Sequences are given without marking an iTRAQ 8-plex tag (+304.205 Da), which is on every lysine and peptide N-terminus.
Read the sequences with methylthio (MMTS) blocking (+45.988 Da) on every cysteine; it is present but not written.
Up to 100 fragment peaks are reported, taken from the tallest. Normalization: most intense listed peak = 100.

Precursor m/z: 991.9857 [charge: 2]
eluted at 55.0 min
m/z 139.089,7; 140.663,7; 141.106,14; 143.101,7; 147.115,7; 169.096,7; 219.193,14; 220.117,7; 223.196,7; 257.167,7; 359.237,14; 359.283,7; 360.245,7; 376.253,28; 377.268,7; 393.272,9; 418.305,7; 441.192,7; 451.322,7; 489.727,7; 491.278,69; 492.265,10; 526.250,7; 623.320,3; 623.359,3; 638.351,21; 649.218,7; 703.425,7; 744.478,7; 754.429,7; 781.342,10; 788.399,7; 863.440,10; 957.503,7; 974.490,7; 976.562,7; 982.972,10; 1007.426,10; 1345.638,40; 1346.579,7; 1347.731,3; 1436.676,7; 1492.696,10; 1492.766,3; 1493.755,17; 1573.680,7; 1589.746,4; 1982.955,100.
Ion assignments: 359.237 y3, 376.253 b1, 491.278 b2, 638.351 b3, 781.342 y7, 863.440 b6, 982.972 precursor-H2O^2+, 1007.426 y9, 1345.638 y13, 1492.696 y14, 1982.955 precursor
Assignment: ADFPAGIPECGTDALR (confidence 0.90)
Modifications: only the fixed ones | Chemical formula: C78[13C]7H135N22[15N]O27S2 | Calculated monoisotopic mass: 1981.9544 Da | Intensity explained: 55% | Bonds covered: 7 of 15 | Protein's organism: Homo sapiens | Measured neutral mass: 1981.957 Da

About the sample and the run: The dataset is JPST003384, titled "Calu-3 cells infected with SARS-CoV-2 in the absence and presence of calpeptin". Organism(s): Homo sapiens. Experimental condition: strain: Calu-3; material: cells. Digest: trypsin. MS used: TripleTOF 5600.